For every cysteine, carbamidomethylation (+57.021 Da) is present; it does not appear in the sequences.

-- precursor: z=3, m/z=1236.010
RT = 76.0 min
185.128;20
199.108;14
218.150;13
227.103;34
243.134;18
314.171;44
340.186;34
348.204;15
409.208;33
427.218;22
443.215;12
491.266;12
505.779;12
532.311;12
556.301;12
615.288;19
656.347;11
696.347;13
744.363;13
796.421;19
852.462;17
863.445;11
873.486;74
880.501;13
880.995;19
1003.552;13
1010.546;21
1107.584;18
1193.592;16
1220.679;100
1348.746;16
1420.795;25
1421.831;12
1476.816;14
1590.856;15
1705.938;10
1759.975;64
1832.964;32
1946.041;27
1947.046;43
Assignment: IAELEMGLLHLQQNIEIPEISLPIHPMITNVAK via the M+1 peak
Conf.: 90%
Theoretical neutral mass: 3704.0045 Da; Explained intensity: 81%; Backbone bonds with an ion: 17 of 32; Source protein: Cytoplasmic dynein 1 heavy chain 1 (DYNC1H1, Q14204); Species: Homo sapiens; Neutral mass: 3705.008 Da (M+1 peak); Order not fixed by the main ion series: I1-A2, L4-E5, M6-G7, L8-H10, P18-I20, S21-I24, P26-I28, T29-V31, A32-K33
Fragment matches: 1220.68 b11 | 873.49 y8 | 1759.98 y16 | 314.17 b3 | 1947.05 b17 isotope | 227.10 internal PE | 340.19 internal EIP | 1832.96 b16 | 1946.04 b17 | 1420.80 y13 | 427.22 internal PEIS | 1010.55 y9 | 185.13 b2 | 243.13 internal EL | 1107.58 b10 | 852.46 b15++ | 1348.75 b12 | 348.20 internal PIH | 1590.86 b14 | 1476.82 b13 | 199.11 internal PE-CO | 744.36 b7 | 218.15 y2 | 880.50 y16++ | 505.78 y9++ | 556.30 b5 | 443.22 internal AELE | 532.31 y5 | 656.35 internal PMITNV

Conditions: Sampled organism(s): Homo sapiens. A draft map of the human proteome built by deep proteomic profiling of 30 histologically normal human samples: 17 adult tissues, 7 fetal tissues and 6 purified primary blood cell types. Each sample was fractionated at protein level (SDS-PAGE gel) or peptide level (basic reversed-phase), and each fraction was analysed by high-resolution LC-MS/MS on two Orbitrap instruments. Experimental condition: clinical group: histologically normal; time: adult; material: monocytes; extract: basic reversed-phase peptide fractionation; method: basic reversed-phase fractionation, LTQ Orbitrap Elite; fraction: 05. Protease for the digest: trypsin. The experiment used HCD for fragmentation.